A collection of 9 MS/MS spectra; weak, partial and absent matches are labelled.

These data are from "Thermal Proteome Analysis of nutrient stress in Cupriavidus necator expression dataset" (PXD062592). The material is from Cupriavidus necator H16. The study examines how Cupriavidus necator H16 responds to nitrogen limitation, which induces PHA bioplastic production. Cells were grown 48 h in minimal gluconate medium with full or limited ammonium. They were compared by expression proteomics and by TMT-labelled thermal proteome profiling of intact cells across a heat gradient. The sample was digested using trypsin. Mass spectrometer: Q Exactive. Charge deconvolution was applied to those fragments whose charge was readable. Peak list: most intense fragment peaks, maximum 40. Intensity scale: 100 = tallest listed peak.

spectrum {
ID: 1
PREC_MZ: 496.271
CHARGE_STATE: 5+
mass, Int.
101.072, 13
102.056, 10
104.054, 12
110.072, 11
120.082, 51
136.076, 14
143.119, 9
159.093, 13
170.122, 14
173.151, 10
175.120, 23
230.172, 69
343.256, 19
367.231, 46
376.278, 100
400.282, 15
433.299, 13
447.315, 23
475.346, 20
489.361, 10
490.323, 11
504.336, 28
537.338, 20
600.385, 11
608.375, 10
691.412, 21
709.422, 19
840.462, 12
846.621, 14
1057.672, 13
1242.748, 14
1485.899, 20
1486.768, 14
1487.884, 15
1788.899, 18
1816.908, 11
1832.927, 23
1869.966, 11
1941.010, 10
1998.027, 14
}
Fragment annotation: y1 = 376.278, y2 = 447.315, y3 = 504.336, y17 = 1869.966, y18 = 1941.010, y19 = 1998.027, b1 = 367.231, b3 = 537.338, b4 = 608.375, b5 = 709.422, b6 = 840.462, b5-H2O = 691.412, immonium M = 104.054, immonium H = 110.072, tag ion = 230.172
Interpretation: (tmt)-HLGATMIIENLGGAGGTIGAK(tmt) with a calcium ion in place of two protons (+37.947 Da); the site is not settled, possible

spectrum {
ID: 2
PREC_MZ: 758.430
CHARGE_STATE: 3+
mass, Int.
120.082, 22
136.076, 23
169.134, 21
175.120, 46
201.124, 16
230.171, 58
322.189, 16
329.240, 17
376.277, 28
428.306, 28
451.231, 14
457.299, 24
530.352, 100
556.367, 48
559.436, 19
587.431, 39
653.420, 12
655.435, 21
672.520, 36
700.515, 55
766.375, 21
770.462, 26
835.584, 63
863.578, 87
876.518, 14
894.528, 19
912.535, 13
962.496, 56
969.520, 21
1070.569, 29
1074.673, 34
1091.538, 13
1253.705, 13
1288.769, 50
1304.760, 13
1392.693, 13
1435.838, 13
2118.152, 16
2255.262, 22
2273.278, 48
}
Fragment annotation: y1 = 376.277, y3 = 530.352, b2 = 457.299, b4 = 653.420, b7 = 912.535, b10 = 1253.705, b7-H2O = 894.528, tag ion = 230.171
Interpretation: (tmt)-NIPVGTTINNVEM(ox)LPGK(tmt) at M+2, likely

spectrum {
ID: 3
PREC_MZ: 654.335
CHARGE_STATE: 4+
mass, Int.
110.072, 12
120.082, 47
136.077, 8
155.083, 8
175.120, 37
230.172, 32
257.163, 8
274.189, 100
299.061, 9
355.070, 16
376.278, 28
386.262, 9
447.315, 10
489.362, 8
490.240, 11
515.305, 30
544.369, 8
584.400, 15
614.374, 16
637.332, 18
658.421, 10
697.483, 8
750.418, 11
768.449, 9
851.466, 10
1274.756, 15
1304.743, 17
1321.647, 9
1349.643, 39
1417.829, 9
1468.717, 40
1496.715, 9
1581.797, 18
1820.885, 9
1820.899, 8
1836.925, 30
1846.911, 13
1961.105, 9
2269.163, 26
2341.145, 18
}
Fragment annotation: no assignments
Interpretation: no confident match

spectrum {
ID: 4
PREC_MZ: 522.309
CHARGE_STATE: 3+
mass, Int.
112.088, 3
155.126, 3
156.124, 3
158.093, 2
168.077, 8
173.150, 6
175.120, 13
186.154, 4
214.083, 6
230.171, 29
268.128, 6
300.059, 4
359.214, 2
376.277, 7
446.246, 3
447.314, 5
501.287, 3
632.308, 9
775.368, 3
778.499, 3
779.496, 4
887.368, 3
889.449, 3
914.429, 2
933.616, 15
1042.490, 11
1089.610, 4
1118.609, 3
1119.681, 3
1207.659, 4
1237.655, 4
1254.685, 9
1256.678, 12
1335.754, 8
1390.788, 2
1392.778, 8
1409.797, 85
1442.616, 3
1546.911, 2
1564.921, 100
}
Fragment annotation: y1 = 376.277, y2 = 447.314, y4 = 933.616, y6 = 1119.681, b2 = 446.246, b4 = 632.308, b6 = 1118.609, p = 1564.921, tag ion = 230.171
Interpretation: (tmt)-SEADK(tmt)EAK(tmt), likely

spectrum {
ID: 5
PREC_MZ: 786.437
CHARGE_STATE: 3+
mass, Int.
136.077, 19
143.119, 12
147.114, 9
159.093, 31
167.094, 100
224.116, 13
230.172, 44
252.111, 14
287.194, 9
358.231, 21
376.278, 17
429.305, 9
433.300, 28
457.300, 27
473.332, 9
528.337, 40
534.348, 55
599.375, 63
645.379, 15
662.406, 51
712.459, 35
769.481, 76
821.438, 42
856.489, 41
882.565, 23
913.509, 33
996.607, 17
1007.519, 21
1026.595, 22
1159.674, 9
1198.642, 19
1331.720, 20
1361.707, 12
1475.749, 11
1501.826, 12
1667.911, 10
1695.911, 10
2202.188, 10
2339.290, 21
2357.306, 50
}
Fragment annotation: y1 = 376.278, y2 = 433.300, y3 = 534.348, y4 = 662.406, y5 = 856.489, y6 = 913.509, y7 = 1026.595, y9 = 1198.642, y10 = 1361.707, y11 = 1475.749, b1 = 287.194, b2 = 358.231, b3 = 457.300, b4 = 528.337, b5 = 599.375, b6 = 712.459, b7 = 769.481, b8 = 882.565, b9 = 996.607, b10 = 1159.674, b12 = 1331.720, b14 = 1501.826, b15 = 1695.911, y4-NH3 = 645.379, a3 = 429.305, a15 = 1667.911, p = 2357.306, int GH(cam)-CO = 224.116, int GH(cam) = 252.111, immonium Y = 136.077, tag ion = 230.172
Interpretation: (tmt)-GAVAALGINYGDLGH(cam)QTGK(tmt), probable
Taxon: Cupriavidus necator
Order taken from the database: G11-D12

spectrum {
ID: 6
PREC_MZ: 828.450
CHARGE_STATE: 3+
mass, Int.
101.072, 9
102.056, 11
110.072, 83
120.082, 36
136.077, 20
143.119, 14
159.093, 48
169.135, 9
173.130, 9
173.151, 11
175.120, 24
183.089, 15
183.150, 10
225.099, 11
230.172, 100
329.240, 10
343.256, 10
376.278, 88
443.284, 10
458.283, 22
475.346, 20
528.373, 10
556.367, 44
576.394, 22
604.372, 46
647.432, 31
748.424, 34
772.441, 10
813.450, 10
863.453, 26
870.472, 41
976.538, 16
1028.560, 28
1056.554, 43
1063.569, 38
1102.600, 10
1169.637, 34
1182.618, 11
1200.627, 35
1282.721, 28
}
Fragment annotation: y1 = 376.278, y3 = 604.372, y5 = 748.424, y6 = 863.453, y7 = 976.538, y8 = 1063.569, y9 = 1200.627, b1 = 329.240, b3 = 443.284, b4 = 556.367, b6 = 813.450, b7 = 870.472, b8 = 1056.554, b9 = 1169.637, b10 = 1282.721, y9-H2O = 1182.618, a4 = 528.373, a8 = 1028.560, int HS = 225.099, immonium H = 110.072, immonium W = 159.093, tag ion = 230.172
Interpretation: (tmt)-VGGLPC(cam)GWLIHSIDGSPMK(tmt) at M+1, confident
Taxon: Cupriavidus necator
Order taken from the database: P5-C6, G15-S16, P17-M18

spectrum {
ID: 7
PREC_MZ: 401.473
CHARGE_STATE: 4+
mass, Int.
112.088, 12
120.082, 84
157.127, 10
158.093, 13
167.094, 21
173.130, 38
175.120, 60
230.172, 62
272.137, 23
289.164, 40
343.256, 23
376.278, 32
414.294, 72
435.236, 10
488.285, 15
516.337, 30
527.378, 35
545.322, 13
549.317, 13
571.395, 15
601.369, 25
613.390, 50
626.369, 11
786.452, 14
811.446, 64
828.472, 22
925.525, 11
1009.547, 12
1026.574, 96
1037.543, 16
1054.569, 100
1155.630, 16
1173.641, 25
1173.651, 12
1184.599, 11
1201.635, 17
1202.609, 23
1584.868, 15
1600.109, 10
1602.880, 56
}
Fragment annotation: y1 = 175.120, y2 = 289.164, y4 = 549.317, b4 = 828.472, b5 = 925.525, b6 = 1054.569, b7 = 1201.635, y1-NH3 = 158.093, y2-NH3 = 272.137, b4-NH3 = 811.446, b6-NH3 = 1037.543, a6 = 1026.574, a7 = 1173.641, p = 1602.880, immonium R-NH3 = 112.088, immonium F = 120.082, tag ion = 230.172
Interpretation: (tmt)-TH(cam)FRPEFLNR, likely

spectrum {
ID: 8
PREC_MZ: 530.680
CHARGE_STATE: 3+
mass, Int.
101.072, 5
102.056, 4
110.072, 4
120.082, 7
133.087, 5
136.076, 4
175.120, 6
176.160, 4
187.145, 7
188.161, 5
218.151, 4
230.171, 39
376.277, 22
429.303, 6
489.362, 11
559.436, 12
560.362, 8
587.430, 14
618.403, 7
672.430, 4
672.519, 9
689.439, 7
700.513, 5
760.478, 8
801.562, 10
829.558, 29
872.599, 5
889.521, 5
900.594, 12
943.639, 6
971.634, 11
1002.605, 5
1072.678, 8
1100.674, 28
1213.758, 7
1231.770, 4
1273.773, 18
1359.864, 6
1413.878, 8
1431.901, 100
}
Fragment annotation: y1 = 376.277, y2 = 489.362, y3 = 618.403, y4 = 689.439, y5 = 760.478, y6 = 889.521, y7 = 1002.605, b1 = 587.430, b2 = 700.513, b3 = 829.558, b4 = 900.594, b5 = 971.634, b6 = 1100.674, b7 = 1213.758, a1 = 559.436, a2 = 672.519, a3 = 801.562, a4 = 872.599, a5 = 943.639, a6 = 1072.678, immonium E = 102.056, tag ion = 230.171
Interpretation: (tmt)-K(tmt)IEAAELK(tmt) at M+1, confident
Taxon: Cupriavidus necator
Order taken from the database: none

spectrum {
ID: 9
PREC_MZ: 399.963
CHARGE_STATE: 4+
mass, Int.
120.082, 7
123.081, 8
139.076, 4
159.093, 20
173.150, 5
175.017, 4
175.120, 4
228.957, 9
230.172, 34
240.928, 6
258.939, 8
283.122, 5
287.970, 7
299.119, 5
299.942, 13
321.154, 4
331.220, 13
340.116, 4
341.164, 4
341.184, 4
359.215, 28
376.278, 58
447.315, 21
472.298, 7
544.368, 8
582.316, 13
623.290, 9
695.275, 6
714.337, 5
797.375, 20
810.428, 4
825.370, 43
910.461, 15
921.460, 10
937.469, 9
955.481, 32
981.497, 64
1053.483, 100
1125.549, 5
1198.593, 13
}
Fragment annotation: y1 = 376.278, y2 = 447.315, y3 = 544.368, y5 = 810.428, y7 = 1125.549, b1 = 359.215, b2 = 472.298, b6 = 1053.483, y6-H2O = 921.460, a1 = 331.220, immonium W = 159.093, tag ion = 230.172
Interpretation: (tmt)-ELWEIDPAK(tmt) and a calcium ion in place of two protons (+37.947 Da), position not fixed by the fragments, probable
Taxon: Cupriavidus necator